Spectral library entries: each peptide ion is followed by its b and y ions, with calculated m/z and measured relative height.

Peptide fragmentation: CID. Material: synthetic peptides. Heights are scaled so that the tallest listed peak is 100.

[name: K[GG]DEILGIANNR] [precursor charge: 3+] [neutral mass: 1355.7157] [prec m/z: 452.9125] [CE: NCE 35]
883.488 | 5% <b7>; 770.404 | 37% <b6>; 713.383 | 23% <b5>; 644.347 | 31% <y6>; 600.299 | 25% <b4>; 587.326 | 11% <y5>; 534.788 | 3% <b9²⁺>; 487.215 | 1% <b3>
477.766 | 31% <b8²⁺>; 474.242 | 100% <y4>; 442.248 | 83% <b7²⁺>; 435.761 | 3% <y8²⁺>; 403.205 | 47% <y3>; 385.706 | 11% <b6²⁺>; 379.219 | 13% <y7²⁺>; 358.172 | 6% <b2>
357.195 | 11% <b5²⁺>; 322.677 | 35% <y6²⁺>; 294.167 | 16% <y5²⁺>; 289.162 | 4% <y2>; 237.625 | 8% <y4²⁺>
//

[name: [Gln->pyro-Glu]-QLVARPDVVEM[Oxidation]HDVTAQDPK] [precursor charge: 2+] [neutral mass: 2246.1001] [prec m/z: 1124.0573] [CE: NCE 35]
1588.779 | 1% <b14>; 1489.710 | 4% <b13>; 1484.705 | 2% <y13>; 1374.683 | 2% <b12>; 1237.625 | 2% <b11>; 1090.589 | 5% <b10>; 1010.490 | 1% <y9>; 1002.478 | 100% <b18²⁺>
962.465 | 1% <y17²⁺>; 961.547 | 5% <b9>; 944.965 | 4% <b17²⁺>; 880.935 | 2% <b16²⁺>; 873.431 | 1% <y8>; 862.478 | 2% <b8>; 845.417 | 2% <b15²⁺>; 794.893 | 5% <b14²⁺>
763.410 | 8% <b7>; 758.404 | 3% <y7>; 745.359 | 5% <b13²⁺>; 659.336 | 1% <y6>; 551.330 | 1% <b5>
//

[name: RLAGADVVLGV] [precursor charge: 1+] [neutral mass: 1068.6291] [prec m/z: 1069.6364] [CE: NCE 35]
952.557 | 11% <b10>; 895.536 | 8% <b9>; 782.452 | 3% <b8>; 683.383 | 5% <b7>; 584.315 | 100% <b6>; 486.329 | 3% <y5>; 469.288 | 5% <b5>; 398.251 | 2% <b4>
//

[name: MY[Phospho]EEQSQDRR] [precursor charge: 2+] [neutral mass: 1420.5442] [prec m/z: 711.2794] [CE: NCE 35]
1247.440 | 10% <b9>; 1091.339 | 38% <b8>; 976.312 | 3% <b7>; 918.439 | 4% <y7>; 848.253 | 7% <b6>; 789.396 | 12% <y6>; 761.221 | 28% <b5>; 661.338 | 32% <y5>
645.759 | 17% <y9²⁺>; 633.163 | 45% <b4>; 624.224 | 5% <b9²⁺>; 574.306 | 8% <y4>; 524.244 | 51% <y8²⁺>; 504.120 | 31% <b3>; 459.723 | 41% <y7²⁺>; 446.247 | 8% <y3>
395.202 | 18% <y6²⁺>; 375.077 | 35% <b2>; 331.220 | 100% <y2>
//

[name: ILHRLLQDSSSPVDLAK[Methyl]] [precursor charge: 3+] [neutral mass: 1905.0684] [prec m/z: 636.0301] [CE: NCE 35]
1250.685 | 4% <b11>; 1163.653 | 3% <b10>; 1160.579 | 3% <y11>; 1076.621 | 2% <b9>; 1032.521 | 19% <y10>; 989.589 | 3% <b8>; 917.494 | 22% <y9>; 896.999 | 5% <y16²⁺>
874.562 | 5% <b7>; 873.481 | 5% <b16²⁺>; 840.457 | 100% <y15²⁺>; 837.962 | 4% <b15²⁺>; 830.462 | 35% <y8>; 781.420 | 13% <b14²⁺>; 771.928 | 26% <y14²⁺>; 746.504 | 18% <b6>
743.430 | 42% <y7>; 723.907 | 2% <b13²⁺>; 693.877 | 1% <y13²⁺>; 674.373 | 1% <b12²⁺>; 656.398 | 62% <y6>; 625.846 | 35% <b11²⁺>; 582.330 | 32% <b10²⁺>; 580.793 | 10% <y11²⁺>
559.345 | 8% <y5>; 538.814 | 51% <b9²⁺>; 520.335 | 7% <b4>; 516.764 | 3% <y10²⁺>; 495.298 | 46% <b8²⁺>; 460.277 | 8% <y4>; 459.251 | 1% <y9²⁺>; 437.785 | 32% <b7²⁺>
415.735 | 1% <y8²⁺>; 373.755 | 8% <b6²⁺>; 372.219 | 8% <y7²⁺>; 364.234 | 7% <b3>; 345.250 | 11% <y3>; 328.703 | 19% <y6²⁺>; 317.213 | 3% <b5²⁺>; 260.671 | 2% <b4²⁺>
232.166 | 1% <y2>; 227.175 | 4% <b2>
//

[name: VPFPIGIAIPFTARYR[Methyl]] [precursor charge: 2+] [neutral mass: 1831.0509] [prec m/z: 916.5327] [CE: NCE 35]
1643.931 | 9% <b15>; 1635.937 | 16% <y14>; 1488.869 | 21% <y13>; 1480.867 | 1% <b14>; 1391.816 | 6% <y12>; 1278.732 | 19% <y11>; 1253.729 | 6% <b12>; 1221.710 | 9% <y10>
1152.682 | 6% <b11>; 1108.626 | 25% <y9>; 1037.589 | 12% <y8>; 1005.613 | 6% <b10>; 924.505 | 21% <y7>; 908.560 | 23% <b9>; 866.998 | 61% <y15²⁺>; 827.452 | 6% <y6>
822.469 | 11% <b15²⁺>; 818.472 | 54% <y14²⁺>; 795.476 | 21% <b8>; 744.938 | 100% <y13²⁺>; 740.937 | 6% <b14²⁺>; 724.439 | 19% <b7>; 696.411 | 14% <y12²⁺>; 680.384 | 5% <y5>
611.355 | 8% <b6>; 579.336 | 4% <y4>; 554.334 | 4% <b5>; 519.298 | 5% <y8²⁺>; 508.299 | 9% <y3>; 352.198 | 2% <y2>; 344.197 | 3% <b3>
//

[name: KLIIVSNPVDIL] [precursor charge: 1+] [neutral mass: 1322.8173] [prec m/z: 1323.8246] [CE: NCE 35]
1192.730 | 100% <b11>; 1079.646 | 38% <b10>; 964.619 | 10% <b9>; 865.551 | 2% <b8>; 768.498 | 14% <b7>; 654.455 | 3% <b6>; 567.423 | 5% <b5>; 556.334 | 2% <y5>
468.354 | 1% <b4>
//

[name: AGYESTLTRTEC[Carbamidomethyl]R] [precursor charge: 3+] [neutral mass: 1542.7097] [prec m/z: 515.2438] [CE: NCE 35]
736.844 | 76% <y12²⁺>; 722.336 | 3% <b7>; 708.333 | 100% <y11²⁺>; 626.801 | 97% <y10²⁺>; 609.251 | 5% <b6>; 605.291 | 3% <b11²⁺>; 565.240 | 9% <y4>; 562.280 | 92% <y9²⁺>
540.770 | 4% <b10²⁺>; 508.204 | 4% <b5>; 490.246 | 11% <b9²⁺>; 468.240 | 16% <y7²⁺>; 464.192 | 3% <y3>; 421.172 | 19% <b4>; 411.698 | 15% <y6²⁺>; 335.150 | 9% <y2>
292.129 | 14% <b3>
//

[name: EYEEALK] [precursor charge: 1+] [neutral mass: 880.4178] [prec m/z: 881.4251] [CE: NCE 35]
752.383 | 8% <y6>; 735.320 | 8% <b6>; 622.235 | 83% <b5>; 551.198 | 100% <b4>; 460.277 | 7% <y4>; 422.156 | 42% <b3>; 331.234 | 14% <y3>; 293.113 | 16% <b2>
260.197 | 2% <y2>
//